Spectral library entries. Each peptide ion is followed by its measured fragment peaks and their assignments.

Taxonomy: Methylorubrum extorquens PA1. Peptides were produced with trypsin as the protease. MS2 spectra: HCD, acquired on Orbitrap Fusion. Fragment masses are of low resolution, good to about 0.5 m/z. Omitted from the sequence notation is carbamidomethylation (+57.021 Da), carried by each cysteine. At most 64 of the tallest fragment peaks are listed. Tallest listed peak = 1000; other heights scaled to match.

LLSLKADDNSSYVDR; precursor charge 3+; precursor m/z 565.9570
BEGIN PEAKS
120.18, int 270
129.18, int 880
132.11, int 156
136.04, int 270 imm Y
157.19, int 166 y1-H2O
159.05, int 156
173.05, int 292
175.12, int 265 y1
199.13, int 1000 a2
201.18, int 164
227.31, int 376 b2
264.88, int 294
276.57, int 188
290.01, int 200
298.31, int 183
327.22, int 163
355.52, int 170
371.14, int 189 b7²⁺ or y3-H2O
382.64, int 300
389.24, int 289 y3
440.91, int 184
466.58, int 187
484.41, int 328
490.40, int 390
498.26, int 199
501.35, int 293
502.07, int 156
532.79, int 155
543.74, int 217
548.41, int 159
552.32, int 647 y4
562.83, int 346
573.06, int 221 b11²⁺
598.24, int 248
602.28, int 155
626.54, int 224 b6 or y11-H2O²⁺
627.41, int 291
630.31, int 248
631.56, int 165
634.35, int 302
635.38, int 390 y11²⁺
639.77, int 207
640.45, int 224
642.42, int 286
647.54, int 296
672.03, int 234
673.47, int 164
705.33, int 263
708.82, int 264
710.18, int 156
716.01, int 164
718.43, int 337
726.69, int 359
735.42, int 209 y13²⁺
763.46, int 207
765.48, int 256
822.18, int 289
840.45, int 169 y7
888.09, int 186
894.88, int 173
912.08, int 217
984.54, int 260
1053.22, int 210
1141.60, int 257 y10
END PEAKS
Confidence in the match: very high

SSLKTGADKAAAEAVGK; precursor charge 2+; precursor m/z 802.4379
BEGIN PEAKS
129.13, int 451 y1-H2O
175.15, int 132 b2
204.13, int 264 y2
269.99, int 122
374.31, int 109 y4
413.69, int 122
477.84, int 90
485.67, int 103
499.42, int 238 b5-H2O
500.20, int 90
504.50, int 129
517.39, int 218 b5
523.57, int 153
542.86, int 147
555.64, int 215
574.17, int 149 y6 or b6
577.21, int 120
587.34, int 145
594.85, int 192 y13²⁺
599.95, int 126
623.47, int 108
624.98, int 145
627.94, int 269
634.31, int 136
637.37, int 128
638.22, int 128
642.75, int 96
645.56, int 117 y7 or b7
655.60, int 164
656.34, int 93
658.99, int 349 y14²⁺
662.43, int 122
665.77, int 141
673.49, int 114
683.41, int 136
695.32, int 120
701.23, int 263
714.90, int 101
715.77, int 472 y15²⁺
716.55, int 186
722.25, int 104
738.42, int 280
750.27, int 247
758.45, int 250
759.49, int 1000
760.41, int 155
761.28, int 115
762.34, int 187
772.41, int 118
774.72, int 120
784.58, int 301
785.60, int 372
793.66, int 974 precursor-H2O²⁺
844.20, int 117
913.83, int 91
941.52, int 97 b10-H2O or y10-H2O
959.64, int 224 y10 or b10
1014.75, int 100
1030.59, int 151 y11 or b11
1087.59, int 567 y12
1088.72, int 168 y12+i
1188.63, int 454 y13
1189.78, int 108 y13+i
1301.82, int 108 b14
END PEAKS
Confidence in the match: very high